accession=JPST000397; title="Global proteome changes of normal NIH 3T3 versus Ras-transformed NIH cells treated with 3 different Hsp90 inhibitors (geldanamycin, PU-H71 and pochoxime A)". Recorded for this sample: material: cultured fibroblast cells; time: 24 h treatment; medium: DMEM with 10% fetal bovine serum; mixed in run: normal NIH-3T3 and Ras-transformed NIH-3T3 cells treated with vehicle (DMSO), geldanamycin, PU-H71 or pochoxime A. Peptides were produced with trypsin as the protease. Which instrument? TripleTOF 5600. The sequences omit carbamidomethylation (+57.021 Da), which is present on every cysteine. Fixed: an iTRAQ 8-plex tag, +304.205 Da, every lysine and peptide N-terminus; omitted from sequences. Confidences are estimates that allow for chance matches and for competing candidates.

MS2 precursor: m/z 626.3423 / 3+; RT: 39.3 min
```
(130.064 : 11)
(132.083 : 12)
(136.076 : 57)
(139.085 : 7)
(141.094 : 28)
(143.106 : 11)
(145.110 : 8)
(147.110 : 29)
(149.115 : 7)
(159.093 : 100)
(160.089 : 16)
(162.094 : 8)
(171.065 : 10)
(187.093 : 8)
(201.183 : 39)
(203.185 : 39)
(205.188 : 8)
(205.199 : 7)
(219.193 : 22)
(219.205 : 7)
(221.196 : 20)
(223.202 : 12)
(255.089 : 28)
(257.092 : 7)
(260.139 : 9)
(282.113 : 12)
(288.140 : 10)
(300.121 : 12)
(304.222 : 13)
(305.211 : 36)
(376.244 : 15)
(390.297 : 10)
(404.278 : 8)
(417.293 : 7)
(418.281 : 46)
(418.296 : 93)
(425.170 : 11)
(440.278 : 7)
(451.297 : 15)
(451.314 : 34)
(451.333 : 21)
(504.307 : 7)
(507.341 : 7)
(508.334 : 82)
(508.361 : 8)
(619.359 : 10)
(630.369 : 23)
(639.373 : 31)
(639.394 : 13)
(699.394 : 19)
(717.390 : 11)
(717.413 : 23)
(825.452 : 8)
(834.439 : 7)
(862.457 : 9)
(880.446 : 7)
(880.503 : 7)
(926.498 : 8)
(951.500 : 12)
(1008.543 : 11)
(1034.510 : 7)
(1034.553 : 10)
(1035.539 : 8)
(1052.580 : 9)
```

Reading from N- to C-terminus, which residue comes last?
Residue: lysine (K).

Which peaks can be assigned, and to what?
451.314 y1 +K, 508.334 y2 +G, 639.373 y3 +M, 825.452 y4 +W, 926.498 y5 +T, 418.296 b1 +L, 630.369 b3 +PD, 951.500 b6 +SYA, 699.394 b4-H2O, 862.457 b5-H2O, 390.297 a1, 136.076 imm. Y, 159.093 imm. W, 305.211 tag ion

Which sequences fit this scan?
LPDSYATWMGK
Reliability: almost certain
Not ruled out: -

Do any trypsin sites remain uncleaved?
Missed cleavages: none.

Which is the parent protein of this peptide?
Xaa-Pro dipeptidase (Pepd, Q11136), residues 100 to 110.

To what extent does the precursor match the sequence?
Computed m/z 626.3411, giving +1.9 ppm error.